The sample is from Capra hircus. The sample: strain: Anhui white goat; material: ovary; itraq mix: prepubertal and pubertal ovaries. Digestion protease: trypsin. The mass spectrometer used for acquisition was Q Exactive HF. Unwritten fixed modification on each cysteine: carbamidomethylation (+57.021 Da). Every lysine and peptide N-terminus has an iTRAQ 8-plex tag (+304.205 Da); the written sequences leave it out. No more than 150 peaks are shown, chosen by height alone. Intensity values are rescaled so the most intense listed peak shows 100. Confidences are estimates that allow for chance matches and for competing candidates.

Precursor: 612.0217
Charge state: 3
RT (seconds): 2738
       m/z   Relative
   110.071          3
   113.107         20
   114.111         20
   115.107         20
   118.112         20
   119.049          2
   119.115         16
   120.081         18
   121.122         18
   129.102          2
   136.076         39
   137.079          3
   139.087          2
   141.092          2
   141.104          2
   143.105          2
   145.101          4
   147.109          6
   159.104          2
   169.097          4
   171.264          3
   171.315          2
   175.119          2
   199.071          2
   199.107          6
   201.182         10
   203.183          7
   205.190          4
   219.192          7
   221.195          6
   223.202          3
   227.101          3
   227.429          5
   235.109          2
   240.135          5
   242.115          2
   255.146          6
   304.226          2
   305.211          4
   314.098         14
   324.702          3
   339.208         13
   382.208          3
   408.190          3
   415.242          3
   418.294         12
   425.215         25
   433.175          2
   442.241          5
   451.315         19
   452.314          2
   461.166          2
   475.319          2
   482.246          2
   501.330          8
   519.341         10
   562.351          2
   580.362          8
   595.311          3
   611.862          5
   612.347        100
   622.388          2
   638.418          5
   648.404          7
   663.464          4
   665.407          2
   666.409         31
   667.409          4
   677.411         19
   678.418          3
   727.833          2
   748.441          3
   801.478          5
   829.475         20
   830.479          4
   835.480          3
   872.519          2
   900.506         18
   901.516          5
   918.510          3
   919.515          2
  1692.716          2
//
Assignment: LTFYAVSAPEK, 99%
Molecular formula: C72[13C]14H136N18[15N]2O23 | Matched intensity: 56% | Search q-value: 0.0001 | Residues the ladder does not order: none
Peak identities:
136.076: immonium Y
666.409: b3
114.111: reporter
115.107: reporter
829.475: b4
113.107: reporter
118.112: reporter
677.411: y3
451.315: y1
121.122: reporter
900.506: b5
119.115: reporter
339.208: y3++
418.294: b1
519.341: b2
501.330: b2-H2O
580.362: y2
648.404: b3-H2O
199.107: internal-PE-CO
801.478: a4
638.418: a3
901.516: b5 isotope
305.211: whole tag
667.409: b3 isotope
830.479: b4 isotope
169.097: internal-AP
227.101: internal-PE
835.480: y5
137.079: immonium Y isotope
678.418: y3 isotope
748.441: y4
452.314: y1 isotope
562.351: y2-H2O
872.519: a5